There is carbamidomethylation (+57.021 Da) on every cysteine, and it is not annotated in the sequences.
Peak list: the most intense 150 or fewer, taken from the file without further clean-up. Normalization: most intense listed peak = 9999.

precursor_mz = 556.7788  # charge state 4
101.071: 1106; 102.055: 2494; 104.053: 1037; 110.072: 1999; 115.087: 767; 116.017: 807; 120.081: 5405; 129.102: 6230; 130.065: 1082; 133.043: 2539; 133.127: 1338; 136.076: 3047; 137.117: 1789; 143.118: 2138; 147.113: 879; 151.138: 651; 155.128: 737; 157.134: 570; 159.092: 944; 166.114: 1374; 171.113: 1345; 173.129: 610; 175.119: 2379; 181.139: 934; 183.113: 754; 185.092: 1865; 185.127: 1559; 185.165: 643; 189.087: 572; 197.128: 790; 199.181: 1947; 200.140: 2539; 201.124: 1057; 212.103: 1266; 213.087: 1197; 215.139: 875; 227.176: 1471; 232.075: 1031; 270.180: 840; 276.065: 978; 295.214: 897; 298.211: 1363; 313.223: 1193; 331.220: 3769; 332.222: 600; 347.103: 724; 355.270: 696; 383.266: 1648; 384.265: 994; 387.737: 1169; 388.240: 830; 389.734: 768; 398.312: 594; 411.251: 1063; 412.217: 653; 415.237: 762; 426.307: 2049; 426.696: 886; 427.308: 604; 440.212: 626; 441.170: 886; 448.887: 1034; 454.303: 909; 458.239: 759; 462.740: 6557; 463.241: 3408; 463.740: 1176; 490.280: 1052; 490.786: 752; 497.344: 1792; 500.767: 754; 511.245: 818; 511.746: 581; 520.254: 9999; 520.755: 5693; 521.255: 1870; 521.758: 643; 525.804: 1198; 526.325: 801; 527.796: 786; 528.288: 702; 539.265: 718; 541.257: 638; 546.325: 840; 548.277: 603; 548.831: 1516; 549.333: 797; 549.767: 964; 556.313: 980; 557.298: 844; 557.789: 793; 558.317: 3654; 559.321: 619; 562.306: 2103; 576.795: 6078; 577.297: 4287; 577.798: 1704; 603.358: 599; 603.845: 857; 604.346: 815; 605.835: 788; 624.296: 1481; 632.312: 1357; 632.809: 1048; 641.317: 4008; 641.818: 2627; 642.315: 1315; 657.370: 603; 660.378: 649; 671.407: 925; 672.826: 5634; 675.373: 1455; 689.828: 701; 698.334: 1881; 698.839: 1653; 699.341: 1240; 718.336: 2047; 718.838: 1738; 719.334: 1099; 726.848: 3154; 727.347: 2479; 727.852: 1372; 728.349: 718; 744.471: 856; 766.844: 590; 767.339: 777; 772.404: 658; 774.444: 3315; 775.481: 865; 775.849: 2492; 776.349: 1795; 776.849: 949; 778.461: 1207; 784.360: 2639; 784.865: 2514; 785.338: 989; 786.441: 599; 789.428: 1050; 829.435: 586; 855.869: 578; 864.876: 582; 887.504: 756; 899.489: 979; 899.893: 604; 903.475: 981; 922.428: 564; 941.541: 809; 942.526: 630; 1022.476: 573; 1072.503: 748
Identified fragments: E immonium 102.055, M immonium 104.053, F immonium 120.081, C(cam) immonium 133.043, internal LA-CO 157.134, y2^2 166.114, y1 175.119, b2-NH3 183.113, internal LA 185.127, internal LL-CO 199.181, b2 200.140, internal LL 227.176, internal AC 232.075, internal CD 276.065, b3-H2O 295.214, internal LLA 298.211, b3 313.223, y2 331.220, y2 iso1 332.222, internal ACD 347.103, internal KLL 355.270, a4 398.312, y6^2 412.217, b4 426.307, b4 iso1 427.308, y7^2 462.740, y7^2 iso1 463.241, y7^2 iso2 463.740, b5 497.344, y8-H2O^2 511.245, y8-H2O^2 iso1 511.746, y8^2 520.254, y8^2 iso1 520.755, y8^2 iso2 521.255, y8^2 iso3 521.758, y4-NH3 528.288, y9^2 576.795, y9^2 iso1 577.297, y9^2 iso2 577.798, y10-H2O^2 632.312, y10-H2O^2 iso1 632.809, y10^2 641.317, y10^2 iso1 641.818, y10^2 iso2 642.315, b6 657.370, y11-NH3^2 689.828, y11^2 698.334, y11^2 iso1 698.839, y11^2 iso2 699.341, y12-NH3^2 718.336, y12-NH3^2 iso1 718.838, y12-NH3^2 iso2 719.334, y12^2 726.848, y12^2 iso1 727.347, y12^2 iso2 727.852, y12^2 iso3 728.349, b7 772.404, y13-NH3^2 775.849, y13-NH3^2 iso1 776.349, y13-NH3^2 iso2 776.849, y13^2 784.360, y13^2 iso1 784.865, y14-NH3^2 855.869, y15^2 899.893, y8-NH3 1022.476, b10 1072.503
Top hit: AKLLACDGNEIDTMFVDRR, probability 99%
Monoisotopic mass: 2223.0776 Da
Share of listed intensity explained: 57%
Bond coverage: 14 of 18
Source protein: Phosphatidylserine lipase ABHD16A (ABHD16A, O95870)
Residues: 253-271
Species: Homo sapiens
Residues whose order the peaks leave open: A1-K2, M14-D17

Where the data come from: The sample was obtained from Homo sapiens. The sample was digested using trypsin. For these spectra the fragmentation method was HCD.